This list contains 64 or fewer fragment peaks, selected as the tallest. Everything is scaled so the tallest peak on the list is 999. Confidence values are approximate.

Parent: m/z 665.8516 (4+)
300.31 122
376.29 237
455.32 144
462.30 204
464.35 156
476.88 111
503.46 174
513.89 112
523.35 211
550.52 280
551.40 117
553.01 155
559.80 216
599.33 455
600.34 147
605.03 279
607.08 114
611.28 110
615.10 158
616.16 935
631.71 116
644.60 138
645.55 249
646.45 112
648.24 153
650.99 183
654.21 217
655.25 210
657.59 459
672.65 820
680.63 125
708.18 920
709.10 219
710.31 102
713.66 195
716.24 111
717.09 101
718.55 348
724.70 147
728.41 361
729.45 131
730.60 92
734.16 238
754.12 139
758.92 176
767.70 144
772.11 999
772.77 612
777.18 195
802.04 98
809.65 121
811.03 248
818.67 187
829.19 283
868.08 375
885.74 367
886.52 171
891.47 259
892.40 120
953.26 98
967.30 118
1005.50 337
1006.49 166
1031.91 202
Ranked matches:
  (tmt)-LRPNLEFMLAQLNYEHETGR	0.99
Modifications: a TMT 6/10/11-plex tag on the N-terminus; Elemental formula: C115[13C]4H187N32[15N]O34S; Cleavages seen: 11 of 19; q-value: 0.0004; Organism: Homo sapiens; Neutral mass: 2659.377 Da; Order not shown by the fragments: L1-E6, E17-R20
Marked peaks: 772.11 is b11²⁺; 616.16 is b8²⁺; 708.18 is b10²⁺; 672.65 is b9²⁺; 599.33 is y5; 885.74 is b13²⁺; 728.41 is y6; 1005.50 is y8; 550.52 is b7²⁺; 891.47 is y7; 462.30 is y4; 1031.91 is b15²⁺; 503.46 is y8²⁺; 1006.49 is y8 isotope; 600.34 is y5 isotope; 729.45 is y6 isotope; 892.40 is y7 isotope; 967.30 is b14²⁺ or y16-H2O²⁺; 716.24 is y12²⁺; 476.88 is b6²⁺

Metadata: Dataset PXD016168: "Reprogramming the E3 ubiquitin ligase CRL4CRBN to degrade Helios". This one is from Homo sapiens. Experimental condition: run type: fraction series; strain: Jurkat; material: cells; health: T-cell acute lymphoblastic leukemia cell line; time: 4 hours; tmt channels: vehicle (DMSO) x3, ALV1 1 µM, ALV2 1 µM; fraction: 24. Proteins were proteolysed with trypsin. The mass spectrometer used was Orbitrap Fusion Lumos, with CID as the fragmentation method. Fragment m/z values are accurate only to about 0.5.